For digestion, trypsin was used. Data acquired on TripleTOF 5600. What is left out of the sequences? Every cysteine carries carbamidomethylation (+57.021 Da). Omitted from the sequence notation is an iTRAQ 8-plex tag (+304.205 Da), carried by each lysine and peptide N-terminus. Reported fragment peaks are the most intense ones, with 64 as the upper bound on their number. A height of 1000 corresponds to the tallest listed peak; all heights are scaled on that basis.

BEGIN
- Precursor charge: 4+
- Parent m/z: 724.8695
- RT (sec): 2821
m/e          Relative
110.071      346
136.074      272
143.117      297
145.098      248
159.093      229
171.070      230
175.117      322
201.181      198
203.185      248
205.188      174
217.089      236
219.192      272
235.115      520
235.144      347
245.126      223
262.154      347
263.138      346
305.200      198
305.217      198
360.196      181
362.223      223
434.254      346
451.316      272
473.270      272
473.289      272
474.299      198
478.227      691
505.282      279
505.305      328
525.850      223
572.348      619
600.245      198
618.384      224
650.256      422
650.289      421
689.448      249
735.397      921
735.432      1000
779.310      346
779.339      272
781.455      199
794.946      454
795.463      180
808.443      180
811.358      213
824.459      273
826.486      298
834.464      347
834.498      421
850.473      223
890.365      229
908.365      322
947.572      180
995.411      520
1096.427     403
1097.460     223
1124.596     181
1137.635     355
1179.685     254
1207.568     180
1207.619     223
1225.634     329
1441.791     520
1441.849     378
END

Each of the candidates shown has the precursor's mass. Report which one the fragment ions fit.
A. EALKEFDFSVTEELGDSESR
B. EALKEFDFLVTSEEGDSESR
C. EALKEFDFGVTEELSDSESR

Choice B (EALKEFDFLVTSEEGDSESR).

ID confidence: 99%
Annotation:
| m/z | ion |
|---|---|
| 175.12 | y1 |
| 245.13 | y2-NH3 |
| 262.15 | y2 |
| 434.25 | b1 |
| 478.23 | y4 |
| 505.28 | b2 |
| 525.85 | b4 2+ |
| 618.38 | b3 |
| 779.31 | y7 |
| 794.95 | b8 2+ |
| 890.37 | y8-H2O |
| 908.37 | y8 |
| 995.41 | y9 |
| 1096.43 | y10 |
| 1441.79 | b7 |